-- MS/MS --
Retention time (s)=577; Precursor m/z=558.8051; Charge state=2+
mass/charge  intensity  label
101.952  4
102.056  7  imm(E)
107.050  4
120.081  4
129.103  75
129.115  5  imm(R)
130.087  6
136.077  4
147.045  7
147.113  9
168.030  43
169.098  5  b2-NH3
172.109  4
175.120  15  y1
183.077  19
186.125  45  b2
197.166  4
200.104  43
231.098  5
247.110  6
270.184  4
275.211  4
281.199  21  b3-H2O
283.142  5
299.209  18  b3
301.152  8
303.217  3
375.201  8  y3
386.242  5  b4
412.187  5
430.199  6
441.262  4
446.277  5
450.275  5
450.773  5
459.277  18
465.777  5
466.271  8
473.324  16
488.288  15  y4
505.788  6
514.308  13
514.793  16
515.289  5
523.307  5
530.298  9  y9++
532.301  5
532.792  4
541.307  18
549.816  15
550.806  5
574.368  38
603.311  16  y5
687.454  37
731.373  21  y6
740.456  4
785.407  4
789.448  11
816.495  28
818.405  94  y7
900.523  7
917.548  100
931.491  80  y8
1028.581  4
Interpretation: GKLSQDIAER
Certainty: 99%
Monoisotopic mass: 1115.5935 Da
Backbone bonds with an ion: 8 of 9
Organism: Acididesulfobacillus acetoxydans
Precursor neutral mass: 1115.596 Da
Probable second peptide in the scan: AQTELTGLRK [z=2] - 147.113 = y1, 200.104 = b2, 301.152 = b3, 303.217 = y2, 430.199 = b4, 473.324 = y4, 574.368 = y5, 687.454 = y6, 816.495 = y7, 917.548 = y8

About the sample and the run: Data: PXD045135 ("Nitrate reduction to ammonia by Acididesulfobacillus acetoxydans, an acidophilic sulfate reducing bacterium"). Organism of origin: Acididesulfobacillus acetoxydans. Conditions of this sample: strain: DSM 29876; material: cells; medium: anoxic basal medium with glycerol and yeast extract; time: mid-exponential phase; treatment: sulfate as electron acceptor (20 mM sulfate). Enzymatic digestion was performed using trypsin. Acquired on Orbitrap Exploris 480 with HCD.